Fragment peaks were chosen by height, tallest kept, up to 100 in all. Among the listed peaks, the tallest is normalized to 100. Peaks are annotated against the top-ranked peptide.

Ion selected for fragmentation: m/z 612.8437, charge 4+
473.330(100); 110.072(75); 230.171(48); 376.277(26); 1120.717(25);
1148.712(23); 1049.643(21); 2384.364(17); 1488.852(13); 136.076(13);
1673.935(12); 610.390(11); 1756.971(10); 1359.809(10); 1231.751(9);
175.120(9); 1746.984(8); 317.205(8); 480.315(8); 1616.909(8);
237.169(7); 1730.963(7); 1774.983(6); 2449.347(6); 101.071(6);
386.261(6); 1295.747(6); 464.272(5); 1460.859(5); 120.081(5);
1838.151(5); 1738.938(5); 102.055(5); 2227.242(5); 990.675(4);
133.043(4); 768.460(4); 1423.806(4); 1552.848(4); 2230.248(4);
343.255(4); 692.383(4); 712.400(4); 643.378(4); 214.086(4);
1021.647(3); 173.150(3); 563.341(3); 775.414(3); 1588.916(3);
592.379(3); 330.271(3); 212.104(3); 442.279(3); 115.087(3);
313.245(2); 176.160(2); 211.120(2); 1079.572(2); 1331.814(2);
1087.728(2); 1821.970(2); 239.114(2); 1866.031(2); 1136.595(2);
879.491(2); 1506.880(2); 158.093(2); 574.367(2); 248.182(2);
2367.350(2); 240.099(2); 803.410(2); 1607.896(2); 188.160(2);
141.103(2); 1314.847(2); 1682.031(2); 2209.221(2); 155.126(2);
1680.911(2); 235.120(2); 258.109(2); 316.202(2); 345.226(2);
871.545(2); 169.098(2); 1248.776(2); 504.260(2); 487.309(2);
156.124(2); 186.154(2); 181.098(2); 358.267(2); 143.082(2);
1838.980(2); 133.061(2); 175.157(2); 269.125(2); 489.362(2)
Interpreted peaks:
  376.277 y_1+
  473.330 y_2+
  237.169 y_2++
  610.390 y_3+
  768.460 y_5+
  1756.971 y_11+
  317.205 b_1+
  464.272 b_2+
  563.341 b_3+
  692.383 b_4+
  1049.643 b_5+
  1148.712 b_6+
  1295.747 b_7+
  1423.806 b_8+
  712.400 b_8++
  1552.848 b_9+
  1680.911 b_10+
  1838.980 b_12+
  358.267 y_1-H2O+
  592.379 y_3-H2O+
  879.491 y_6-NH3+
  1136.595 y_8-NH3+
  1231.751 b_7-CH4SO+
  1359.809 b_8-CH4SO+
  1488.852 b_9-CH4SO+
  1616.909 b_10-CH4SO+
  1673.935 b_11-CH4SO+
  1774.983 b_12-CH4SO+
  1021.647 a_5+
  1120.717 a_6+
  211.120 int. TH-CO
  235.120 int. HP
  239.114 int. TH
  240.099 int. QE-H2O
  258.109 int. QE
  487.309 int. EK[TMT6plex]
  101.071 immonium Q
  102.055 immonium E
  110.072 immonium H
  120.081 immonium F
  230.171 tag ion
Candidate: [TMT6plex]-SFVEK[TMT6plex]VM[Oxidation]QEQGTHPK[TMT6plex] (confidence 0.99)
Modified residues: a TMT 6/10/11-plex tag on the N-terminus, a TMT 6/10/11-plex tag on K5, oxidation on M7 and a TMT 6/10/11-plex tag on K15
Formula: C100[13C]12H181N24[15N]3O31S
Bond coverage: 13 of 14
Protein match: Myosin-9 (MYH9, P35579)
Stretches of unproven order: G11-T12

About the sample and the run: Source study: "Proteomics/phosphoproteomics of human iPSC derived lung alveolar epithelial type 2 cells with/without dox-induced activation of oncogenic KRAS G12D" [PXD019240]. Organism(s): Homo sapiens. Conditions of this sample: strain: iPSC line with NKX2-1 GFP and SFTPC tdTomato reporters; material: iPSC-derived alveolar epithelial type 2 cells; genotype: doxycycline-inducible KRAS G12D in AAVS1; extract: whole proteome; tmt mix: doxycycline vs vehicle. Proteolytic enzyme: trypsin. MS used: Q Exactive HF-X. Peaks come from MaxQuant's processed lists, in which most multiply charged fragments are given as 1+.